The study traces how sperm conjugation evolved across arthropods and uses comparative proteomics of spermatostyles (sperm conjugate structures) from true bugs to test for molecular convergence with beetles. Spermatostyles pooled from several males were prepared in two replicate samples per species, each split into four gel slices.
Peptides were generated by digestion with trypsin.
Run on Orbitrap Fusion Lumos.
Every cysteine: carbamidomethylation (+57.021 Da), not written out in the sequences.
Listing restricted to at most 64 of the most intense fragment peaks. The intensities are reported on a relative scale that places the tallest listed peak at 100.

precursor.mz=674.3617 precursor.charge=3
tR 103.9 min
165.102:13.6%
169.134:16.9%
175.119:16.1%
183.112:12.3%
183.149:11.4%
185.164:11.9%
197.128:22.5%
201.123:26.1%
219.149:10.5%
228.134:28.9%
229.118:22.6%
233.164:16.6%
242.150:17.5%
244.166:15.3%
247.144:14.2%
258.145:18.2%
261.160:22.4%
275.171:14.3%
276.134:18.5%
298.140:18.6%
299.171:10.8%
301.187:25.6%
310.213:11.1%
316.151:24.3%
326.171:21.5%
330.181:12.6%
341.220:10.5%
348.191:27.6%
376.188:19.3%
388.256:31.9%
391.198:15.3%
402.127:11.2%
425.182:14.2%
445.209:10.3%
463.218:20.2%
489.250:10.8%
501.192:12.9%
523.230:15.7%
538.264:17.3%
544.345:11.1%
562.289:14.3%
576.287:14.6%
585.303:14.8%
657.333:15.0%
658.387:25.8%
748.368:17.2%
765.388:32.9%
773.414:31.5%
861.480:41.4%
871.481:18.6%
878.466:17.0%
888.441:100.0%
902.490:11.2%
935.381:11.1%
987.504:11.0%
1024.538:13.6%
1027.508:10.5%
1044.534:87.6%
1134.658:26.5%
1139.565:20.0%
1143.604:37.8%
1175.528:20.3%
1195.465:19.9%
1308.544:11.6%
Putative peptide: AGVLFNYLVGVDDNGVIQK 99%
Chemical formula: C92H145N23O28 | Calculated monoisotopic mass: 2020.0629 Da | Precursor error: +0.2 ppm | Cleavages seen: 13 of 18 | Order taken from the database: A1-V3, F5-Y7, Q18-K19
What each peak is:
165.102:13.6% = ?
169.134:16.9% = ?
175.119:16.1% = ?
183.112:12.3% = ?
183.149:11.4% = ?
185.164:11.9% = ?
197.128:22.5% = ?
201.123:26.1% = ?
219.149:10.5% = ?
228.134:28.9% = b3
229.118:22.6% = ?
233.164:16.6% = ?
242.150:17.5% = ?
244.166:15.3% = y4(2+)
247.144:14.2% = ?
258.145:18.2% = y2-NH3
261.160:22.4% = ?
275.171:14.3% = y2
276.134:18.5% = ?
298.140:18.6% = ?
299.171:10.8% = ?
301.187:25.6% = ?
310.213:11.1% = ?
316.151:24.3% = ?
326.171:21.5% = ?
330.181:12.6% = ?
341.220:10.5% = b4
348.191:27.6% = ?
376.188:19.3% = ?
388.256:31.9% = y3
391.198:15.3% = int NYL
402.127:11.2% = int DDNG
425.182:14.2% = int FNY
445.209:10.3% = ?
463.218:20.2% = ?
489.250:10.8% = ?
501.192:12.9% = ?
523.230:15.7% = ?
538.264:17.3% = int LFNY
544.345:11.1% = y5
562.289:14.3% = ?
576.287:14.6% = ?
585.303:14.8% = b6-NH3
657.333:15.0% = ?
658.387:25.8% = y6
748.368:17.2% = b7-NH3
765.388:32.9% = b7
773.414:31.5% = y7
861.480:41.4% = ?
871.481:18.6% = ?
878.466:17.0% = b8
888.441:100.0% = y8
902.490:11.2% = ?
935.381:11.1% = ?
987.504:11.0% = y9
1024.538:13.6% = ?
1027.508:10.5% = y10-NH3
1044.534:87.6% = y10
1134.658:26.5% = ?
1139.565:20.0% = ?
1143.604:37.8% = y11
1175.528:20.3% = ?
1195.465:19.9% = ?
1308.544:11.6% = ?